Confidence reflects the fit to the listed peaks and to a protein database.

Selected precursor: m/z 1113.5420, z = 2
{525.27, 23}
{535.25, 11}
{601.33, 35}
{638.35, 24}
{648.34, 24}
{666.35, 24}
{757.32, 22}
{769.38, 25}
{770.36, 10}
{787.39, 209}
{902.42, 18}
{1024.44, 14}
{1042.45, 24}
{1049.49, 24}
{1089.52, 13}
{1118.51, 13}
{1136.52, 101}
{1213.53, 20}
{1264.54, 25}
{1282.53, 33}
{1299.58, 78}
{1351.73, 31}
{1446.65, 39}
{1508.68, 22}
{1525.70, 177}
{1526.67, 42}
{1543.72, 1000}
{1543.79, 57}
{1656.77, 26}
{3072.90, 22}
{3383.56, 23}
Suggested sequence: LGGENVLPFYSFDGEVGNSPK
Conf.: 90%
Elemental formula: C101H148N24O33 | Calculated mass: 2225.0641 Da | Intensity explained: 83% | Organism: Clostridioides difficile | Precursor neutral mass: 2225.069 Da | Order not shown by the fragments: L1-V6, G14-E15, V16-K21
Labelled peaks: 1543.72 = y14, 787.39 = y8, 1525.70 = y14-H2O, 1136.52 = y11, 1299.58 = y12, 1526.67 = y14-NH3, 1446.65 = y13, 601.33 = y6, 1656.77 = y15, 769.38 = y8-H2O, 666.35 = b7-NH3, 1049.49 = y10, 757.32 = int(PFYSFD), 902.42 = y9, 1118.51 = y11-H2O, 770.36 = y8-NH3

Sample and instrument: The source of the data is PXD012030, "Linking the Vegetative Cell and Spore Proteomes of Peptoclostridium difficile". The sample analysed here came from Clostridioides difficile 630. Recorded for this sample: strain: 630; method: 15N metabolic labelling; ZIC-HILIC fractionation; nanoLC FT-ICR MS/MS. The digest was prepared with trypsin.